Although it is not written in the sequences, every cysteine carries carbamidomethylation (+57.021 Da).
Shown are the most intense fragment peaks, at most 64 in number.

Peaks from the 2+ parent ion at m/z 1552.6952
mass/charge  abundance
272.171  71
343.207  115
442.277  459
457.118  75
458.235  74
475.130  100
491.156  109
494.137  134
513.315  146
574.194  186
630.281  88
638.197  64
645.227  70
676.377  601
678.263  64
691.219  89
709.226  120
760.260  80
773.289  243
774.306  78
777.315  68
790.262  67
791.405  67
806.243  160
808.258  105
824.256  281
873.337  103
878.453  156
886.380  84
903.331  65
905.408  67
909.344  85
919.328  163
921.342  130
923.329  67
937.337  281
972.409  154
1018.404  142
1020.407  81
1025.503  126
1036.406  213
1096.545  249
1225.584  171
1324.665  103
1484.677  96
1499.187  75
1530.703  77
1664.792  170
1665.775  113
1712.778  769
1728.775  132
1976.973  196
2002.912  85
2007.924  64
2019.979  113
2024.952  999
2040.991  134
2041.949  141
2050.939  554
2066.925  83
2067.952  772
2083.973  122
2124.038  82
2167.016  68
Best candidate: SGDACMADLVPFKPMCVEAFSDYAPLGR (0.90)
Molecular formula: C135H206N34O42S4
Source protein: Elongation factor 1-alpha (Q9U5V4)
Protein positions: 396-423
Measured neutral mass: 3103.376 Da
Annotation: y4 442.277 | b5 491.156 | y5 513.315 | y6 676.377 | y7 791.405 | b8 808.258 | b9-18 903.331 | b9 921.342 | b10 1020.407 | y9 1025.503 | y10 1096.545 | y11 1225.584 | y12 1324.665 | y13 1484.677 | y15 1712.778 | y18-17 2067.952 | y19-17 2167.016

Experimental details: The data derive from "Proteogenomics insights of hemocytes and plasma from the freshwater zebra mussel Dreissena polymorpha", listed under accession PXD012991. This sample is of Dreissena polymorpha origin. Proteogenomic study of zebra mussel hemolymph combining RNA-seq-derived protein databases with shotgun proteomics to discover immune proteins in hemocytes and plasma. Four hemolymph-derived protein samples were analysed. Enzyme: trypsin. Instrument: Q Exactive.